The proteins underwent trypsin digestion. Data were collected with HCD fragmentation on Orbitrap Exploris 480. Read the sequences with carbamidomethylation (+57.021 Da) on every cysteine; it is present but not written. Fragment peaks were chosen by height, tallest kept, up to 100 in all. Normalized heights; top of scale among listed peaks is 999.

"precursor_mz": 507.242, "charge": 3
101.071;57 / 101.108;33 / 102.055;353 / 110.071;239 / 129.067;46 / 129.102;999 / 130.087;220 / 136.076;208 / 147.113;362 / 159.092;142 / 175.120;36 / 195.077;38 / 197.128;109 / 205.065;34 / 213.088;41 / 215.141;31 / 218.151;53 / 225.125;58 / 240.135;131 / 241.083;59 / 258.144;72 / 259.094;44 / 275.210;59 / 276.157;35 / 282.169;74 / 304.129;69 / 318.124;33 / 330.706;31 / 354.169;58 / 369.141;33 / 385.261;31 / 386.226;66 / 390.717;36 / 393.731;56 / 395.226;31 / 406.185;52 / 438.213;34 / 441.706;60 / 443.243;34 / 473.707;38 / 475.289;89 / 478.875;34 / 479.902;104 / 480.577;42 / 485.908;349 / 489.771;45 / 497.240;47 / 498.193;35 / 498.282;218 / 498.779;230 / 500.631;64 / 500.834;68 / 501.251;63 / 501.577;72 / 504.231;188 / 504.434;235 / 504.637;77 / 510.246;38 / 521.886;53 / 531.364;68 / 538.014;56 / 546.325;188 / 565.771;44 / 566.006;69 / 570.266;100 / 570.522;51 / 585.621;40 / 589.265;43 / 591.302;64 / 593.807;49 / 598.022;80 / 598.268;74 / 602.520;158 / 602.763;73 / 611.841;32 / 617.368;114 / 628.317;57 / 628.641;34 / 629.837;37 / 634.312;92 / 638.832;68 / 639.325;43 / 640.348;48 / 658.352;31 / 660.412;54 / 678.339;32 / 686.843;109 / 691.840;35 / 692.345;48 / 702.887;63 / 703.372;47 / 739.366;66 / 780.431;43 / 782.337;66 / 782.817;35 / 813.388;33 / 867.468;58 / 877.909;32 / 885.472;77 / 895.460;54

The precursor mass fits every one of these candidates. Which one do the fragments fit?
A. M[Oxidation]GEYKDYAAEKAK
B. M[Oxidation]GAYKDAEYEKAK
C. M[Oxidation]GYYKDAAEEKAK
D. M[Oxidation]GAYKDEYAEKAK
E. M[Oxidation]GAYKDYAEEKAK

Candidate A, M[Oxidation]GEYKDYAAEKAK. How many b and y ions does each candidate match? 11 for A, 5 for B, 5 for C, 6 for D and 5 for E.

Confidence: high
Peaks accounted for: y1-H2O at 129.102; y1 at 147.113; imm E at 102.055; precursor-CH4SO+++ at 485.908; y1-NH3 at 130.087; imm Y at 136.076; y5 at 546.325; y6 at 617.368; y12++ at 686.843; y4 at 475.289; b5-H2O++ at 304.129; y8 at 895.460; y2 at 218.151; y10++ at 593.807; y7 at 780.431; y7++ at 390.717; b2 at 205.065; imm K at 101.108